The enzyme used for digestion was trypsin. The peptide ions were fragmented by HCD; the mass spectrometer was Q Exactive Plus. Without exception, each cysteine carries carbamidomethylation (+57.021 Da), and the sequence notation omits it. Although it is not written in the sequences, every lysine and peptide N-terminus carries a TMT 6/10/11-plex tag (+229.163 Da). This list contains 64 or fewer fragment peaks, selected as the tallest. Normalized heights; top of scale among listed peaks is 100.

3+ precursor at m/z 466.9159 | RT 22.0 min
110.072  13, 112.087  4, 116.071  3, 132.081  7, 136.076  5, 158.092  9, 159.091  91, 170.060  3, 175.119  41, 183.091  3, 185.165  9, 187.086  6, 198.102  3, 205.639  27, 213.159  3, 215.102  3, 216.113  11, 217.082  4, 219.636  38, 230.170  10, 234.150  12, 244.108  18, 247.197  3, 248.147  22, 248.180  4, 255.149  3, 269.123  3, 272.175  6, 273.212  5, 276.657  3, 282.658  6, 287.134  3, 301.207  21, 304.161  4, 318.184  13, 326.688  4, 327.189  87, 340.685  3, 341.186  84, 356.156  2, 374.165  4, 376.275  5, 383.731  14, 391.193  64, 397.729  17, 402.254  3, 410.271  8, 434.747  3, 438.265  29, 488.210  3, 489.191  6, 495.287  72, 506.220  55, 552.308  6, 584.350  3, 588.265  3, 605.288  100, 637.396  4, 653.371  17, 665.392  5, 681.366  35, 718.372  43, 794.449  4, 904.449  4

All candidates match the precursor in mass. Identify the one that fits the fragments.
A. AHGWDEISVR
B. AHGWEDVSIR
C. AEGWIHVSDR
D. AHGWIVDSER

D, AHGWIVDSER.

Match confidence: confident, 99%
Explained peaks: 110.07 (Imm-H), 112.09 (Imm-R-NH3), 158.09 (y1-NH3), 159.09 (Imm-W), 175.12 (y1), 185.17 (IV-CO internal), 213.16 (IV internal), 215.10 (VD internal), 216.11 (GW-CO internal), 217.08 (SE internal), 219.64 (b2^2+), 230.17 (whole tag), 244.11 (GW internal), 248.15 (b3^2+), 273.21 (a1), 287.13 (y2-NH3), 301.21 (b1), 304.16 (y2), 341.19 (b4^2+), 374.17 (y3-NH3), 391.19 (y3), 397.73 (b5^2+), 410.27 (a2), 438.27 (b2), 488.21 (y4-H2O), 489.19 (y4-NH3), 495.29 (b3), 506.22 (y4), 588.27 (y5-NH3), 605.29 (y5), 653.37 (a4), 681.37 (b4), 718.37 (y6), 794.45 (b5), 904.45 (y7)